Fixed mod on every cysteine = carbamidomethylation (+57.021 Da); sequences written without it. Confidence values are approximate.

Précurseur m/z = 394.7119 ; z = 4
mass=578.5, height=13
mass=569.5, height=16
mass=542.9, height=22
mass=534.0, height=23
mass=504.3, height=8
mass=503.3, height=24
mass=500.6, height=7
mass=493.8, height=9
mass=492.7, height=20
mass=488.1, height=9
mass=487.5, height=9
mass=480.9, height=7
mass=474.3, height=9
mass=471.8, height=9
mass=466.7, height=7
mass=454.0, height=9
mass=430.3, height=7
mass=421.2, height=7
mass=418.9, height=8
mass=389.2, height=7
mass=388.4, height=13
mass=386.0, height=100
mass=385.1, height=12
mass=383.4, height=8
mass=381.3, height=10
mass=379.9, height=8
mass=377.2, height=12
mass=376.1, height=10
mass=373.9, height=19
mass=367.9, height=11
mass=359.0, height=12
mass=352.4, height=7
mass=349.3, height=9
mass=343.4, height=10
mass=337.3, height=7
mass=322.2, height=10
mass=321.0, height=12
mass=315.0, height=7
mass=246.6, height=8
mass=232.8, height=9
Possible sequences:
1. PSHVATEHTLNTLR (almost certain)
Modified residues: none; Formula: C67H110N22O22; Theoretical neutral mass: 1574.8165 Da; Bond coverage: 4 of 13; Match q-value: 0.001; Measured neutral mass: 1574.818 Da; Peptide ends: one end was not made by the enzyme; Order taken from the database: P1-V4, T6-T9, N11-R14
Fragment assignments: 386.0: y_10³⁺, 421.2: b_4, 474.3: b_5-H2O, 480.9: b_9²⁺, 503.3: y_4, 504.3: y_4+i, 542.9: y_9²⁺, 578.5: y_10²⁺

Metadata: Sample details: run type: standard; material: synthetic tryptic peptide pool. The measurements used Orbitrap Fusion ETD as the mass spectrometer and CID for fragmentation. Low-resolution MS/MS; allow 0.5 m/z on fragment masses. Material: synthetic peptides.